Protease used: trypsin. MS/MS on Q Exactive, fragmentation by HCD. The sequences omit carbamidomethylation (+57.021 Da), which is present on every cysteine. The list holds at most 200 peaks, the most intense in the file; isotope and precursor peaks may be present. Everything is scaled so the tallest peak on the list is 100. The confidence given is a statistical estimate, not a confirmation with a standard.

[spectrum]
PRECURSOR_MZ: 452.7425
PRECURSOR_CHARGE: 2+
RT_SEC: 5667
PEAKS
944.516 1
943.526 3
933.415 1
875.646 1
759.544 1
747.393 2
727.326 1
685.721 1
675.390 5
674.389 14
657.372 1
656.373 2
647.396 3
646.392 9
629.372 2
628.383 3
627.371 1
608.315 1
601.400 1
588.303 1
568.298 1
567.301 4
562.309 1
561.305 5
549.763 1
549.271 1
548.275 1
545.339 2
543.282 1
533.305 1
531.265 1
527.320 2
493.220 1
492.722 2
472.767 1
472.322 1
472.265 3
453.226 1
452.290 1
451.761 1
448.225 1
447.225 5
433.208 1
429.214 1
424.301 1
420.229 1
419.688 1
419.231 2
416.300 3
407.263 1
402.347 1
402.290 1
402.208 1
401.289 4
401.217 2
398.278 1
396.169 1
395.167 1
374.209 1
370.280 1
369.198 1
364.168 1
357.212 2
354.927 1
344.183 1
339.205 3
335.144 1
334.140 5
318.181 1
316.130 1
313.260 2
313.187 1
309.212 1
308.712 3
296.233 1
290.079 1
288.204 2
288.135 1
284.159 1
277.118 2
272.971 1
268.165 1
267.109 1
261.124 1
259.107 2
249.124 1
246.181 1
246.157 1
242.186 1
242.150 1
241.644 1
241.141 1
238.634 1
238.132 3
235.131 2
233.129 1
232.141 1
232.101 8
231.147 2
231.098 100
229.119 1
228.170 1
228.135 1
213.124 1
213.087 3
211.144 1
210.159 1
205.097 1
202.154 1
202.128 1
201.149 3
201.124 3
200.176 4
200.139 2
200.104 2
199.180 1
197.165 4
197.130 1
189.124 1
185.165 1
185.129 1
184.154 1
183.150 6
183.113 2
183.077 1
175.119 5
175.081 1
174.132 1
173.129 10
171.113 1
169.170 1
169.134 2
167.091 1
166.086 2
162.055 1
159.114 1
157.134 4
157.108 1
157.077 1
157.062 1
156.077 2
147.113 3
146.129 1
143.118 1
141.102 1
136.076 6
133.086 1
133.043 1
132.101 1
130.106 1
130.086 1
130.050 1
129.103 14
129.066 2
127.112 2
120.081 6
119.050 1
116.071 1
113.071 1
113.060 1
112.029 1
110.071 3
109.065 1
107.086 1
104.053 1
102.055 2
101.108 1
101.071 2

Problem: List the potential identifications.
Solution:
#1 KVEFGLPD, 90%

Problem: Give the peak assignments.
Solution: 231.10 (y2); 344.18 (y3); 548.28 (y5); 228.17 (b2); 357.21 (b3); 561.31 (b5); 674.39 (b6); 213.09 (y2-H2O); 210.16 (b2-H2O); 211.14 (b2-NH3); 339.21 (b3-H2O); 656.37 (b6-H2O); 101.11 (a1); 200.18 (a2); 533.31 (a5); 646.39 (a6); 143.12 (int. GL-CO); 171.11 (int. GL); 201.12 (int. VE-CO); 205.10 (int. FG); 229.12 (int. VE); 249.12 (int. EF-CO); 259.11 (int. EF-H2O); 268.17 (int. GLP); 277.12 (int. EF); 316.13 (int. EFG-H2O); 318.18 (int. FGL); 334.14 (int. EFG); 433.21 (int. VEFG); 447.23 (int. EFGL); 102.06 (imm E); 120.08 (imm F); 202.13 (int. VE-CO isotope); 232.10 (y2 isotope); 335.14 (int. EFG isotope); 448.23 (int. EFGL isotope); 562.31 (b5 isotope); 647.40 (a6 isotope); 657.37 (b6-H2O isotope); 675.39 (b6 isotope)

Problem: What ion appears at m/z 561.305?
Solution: Ion b5 is the peak at m/z 561.305: the first 5 residues (KVEFG), charge 1+.

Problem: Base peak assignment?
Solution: m/z 231.098 is y2: the last 2 residues (PD), charge 1+.

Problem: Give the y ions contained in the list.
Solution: y2, y3 and y5.